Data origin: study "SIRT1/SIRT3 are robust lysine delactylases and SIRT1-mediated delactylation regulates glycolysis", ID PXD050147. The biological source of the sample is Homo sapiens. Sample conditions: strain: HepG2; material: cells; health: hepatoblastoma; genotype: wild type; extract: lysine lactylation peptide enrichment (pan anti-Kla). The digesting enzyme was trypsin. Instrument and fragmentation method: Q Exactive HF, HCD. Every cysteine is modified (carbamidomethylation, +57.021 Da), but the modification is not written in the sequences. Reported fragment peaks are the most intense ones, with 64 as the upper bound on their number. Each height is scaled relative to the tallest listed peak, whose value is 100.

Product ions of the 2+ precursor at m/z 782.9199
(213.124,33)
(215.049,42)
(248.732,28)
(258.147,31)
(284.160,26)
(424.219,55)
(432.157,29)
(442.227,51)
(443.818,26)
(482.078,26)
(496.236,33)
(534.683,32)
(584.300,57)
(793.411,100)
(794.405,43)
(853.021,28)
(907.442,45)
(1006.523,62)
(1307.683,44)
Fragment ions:
496.236,y4
793.411,y6
907.442,y7
1006.523,y8
1307.683,y11
258.147,b3
442.227,b5-H2O
Assignment: SAVTTVVNPK(lac)YEGK
Estimated confidence: tentative, 40%
Could also be: n/a
Precursor neutral mass: 1563.825 Da